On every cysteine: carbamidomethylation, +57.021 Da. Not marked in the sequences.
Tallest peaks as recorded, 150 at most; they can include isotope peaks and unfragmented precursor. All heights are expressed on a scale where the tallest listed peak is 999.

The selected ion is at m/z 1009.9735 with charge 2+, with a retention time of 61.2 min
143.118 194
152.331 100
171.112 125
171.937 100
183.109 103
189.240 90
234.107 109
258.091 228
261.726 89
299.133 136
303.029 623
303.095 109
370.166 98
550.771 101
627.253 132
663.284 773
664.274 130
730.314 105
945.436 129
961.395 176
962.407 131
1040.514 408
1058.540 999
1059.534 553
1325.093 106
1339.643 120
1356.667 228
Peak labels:
1058.540	b10
663.284	y6
1059.534	b10 13C
1040.514	b10-H2O
258.091	int(PC)
1356.667	b13
143.118	a2
961.395	y9
299.133	int(PSN)
627.253	int(PSNPCA)
962.407	y9 13C
945.436	b9
171.112	b2
1339.643	b13-NH3
234.107	y2
730.314	b7
Matches: {"GLLDSEDSKLPSNPCATTN": 0.90}
Formula: C82H135N23O34S
Precursor error: +3.1 ppm
Backbone bonds with an ion: 6 of 18
Precursor neutral mass: 2017.932 Da
Cleavage: one end was not made by the enzyme
Order not fixed by the main ion series: G1-L2, L3-D7, S8-K9, P11-N13, P14-T17, T18-N19

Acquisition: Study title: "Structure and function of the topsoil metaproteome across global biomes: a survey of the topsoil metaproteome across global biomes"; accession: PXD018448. One composite topsoil sample per location was analysed. The sample was digested using trypsin. Instrument = Q Exactive; fragmentation = HCD.